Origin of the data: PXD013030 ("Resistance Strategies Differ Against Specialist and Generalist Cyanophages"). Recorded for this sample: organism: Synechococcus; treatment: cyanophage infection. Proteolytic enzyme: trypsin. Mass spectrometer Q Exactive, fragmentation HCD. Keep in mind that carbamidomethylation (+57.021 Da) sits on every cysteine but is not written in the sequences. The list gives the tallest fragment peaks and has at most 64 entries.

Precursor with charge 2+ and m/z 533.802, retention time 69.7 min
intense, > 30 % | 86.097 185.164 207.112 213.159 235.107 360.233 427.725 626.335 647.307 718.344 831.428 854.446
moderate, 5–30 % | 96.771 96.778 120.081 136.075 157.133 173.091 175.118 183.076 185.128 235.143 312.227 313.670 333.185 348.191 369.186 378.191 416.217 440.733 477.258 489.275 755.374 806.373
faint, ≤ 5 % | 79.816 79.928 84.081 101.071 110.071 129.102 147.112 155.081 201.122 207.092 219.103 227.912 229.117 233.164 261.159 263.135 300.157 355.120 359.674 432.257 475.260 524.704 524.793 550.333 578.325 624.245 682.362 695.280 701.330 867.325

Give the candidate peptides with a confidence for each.
LVVEHGVSAR
Posterior probability: 99%

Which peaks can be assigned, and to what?
175.118 = y1; 333.185 = y3; 432.257 = y4; 489.275 = y5; 626.335 = y6; 313.670 = y6^2; 755.374 = y7; 378.191 = y7^2; 854.446 = y8; 427.725 = y8^2; 477.258 = y9^2; 213.159 = b2; 312.227 = b3; 578.325 = b5; 369.186 = y7-H2O^2; 185.164 = a2; 550.333 = a5; 524.793 = precursor-H2O^2; 86.097 = imm. L/I; 110.071 = imm. H

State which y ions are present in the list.
y1, y3, y4, y5, y6, y7, y8 and y9.

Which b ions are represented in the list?
b2, b3 and b5.

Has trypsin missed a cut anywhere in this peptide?
No, none.

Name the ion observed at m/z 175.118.
m/z 175.118 is identified as y1, representing the last residue (R), charge 1+.